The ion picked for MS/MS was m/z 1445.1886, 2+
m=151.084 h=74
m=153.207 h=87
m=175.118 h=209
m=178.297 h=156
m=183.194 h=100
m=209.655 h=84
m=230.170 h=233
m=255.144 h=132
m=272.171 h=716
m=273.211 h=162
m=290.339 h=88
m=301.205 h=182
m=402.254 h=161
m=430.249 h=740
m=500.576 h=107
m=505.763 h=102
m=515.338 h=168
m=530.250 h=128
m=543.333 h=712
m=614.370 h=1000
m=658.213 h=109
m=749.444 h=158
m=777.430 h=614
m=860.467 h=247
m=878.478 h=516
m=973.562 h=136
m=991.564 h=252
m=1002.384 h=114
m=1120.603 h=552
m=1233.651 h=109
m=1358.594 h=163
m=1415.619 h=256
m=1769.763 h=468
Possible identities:
- [+229.1629]-AELAYTLEPAGEGPGGC[+57.0215]GLGTEEEPR (0.99)
Chemical formula: C120[13C]4H194N31[15N]O45S
Calculated mass: 2888.3701 Da
Backbone bonds with an ion: 13 of 25
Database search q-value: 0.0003
From protein: Transmembrane protein 132A (Tmem132a, Q922P8)
Taxon: Mus musculus
Measured neutral mass: 2888.363 Da
Order taken from the database: P9-E12, P14-E22
Fragment matches: y1 (175.12), cleaved tag (230.17), y2-NH3 (255.14), y2 (272.17), a1 (273.21), b1 (301.21), a2 (402.25), b2 (430.25), a3 (515.34), y4 (530.25), b3 (543.33), b4 (614.37), b5 (777.43), b6-H2O (860.47), b6 (878.48), b7-H2O (973.56), b7 (991.56), b8 (1120.60), y13 (1358.59), y14 (1415.62), y18 (1769.76)

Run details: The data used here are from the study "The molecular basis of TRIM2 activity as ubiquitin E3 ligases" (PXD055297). Species listed for the study: Homo sapiens and Mus musculus. Experimental condition: method: TMT isobaric labelling, high pH reversed-phase fractionation, nanoLC-MS/MS DDA; fraction: fraction 7. The protease here was trypsin. Dissociation method: HCD.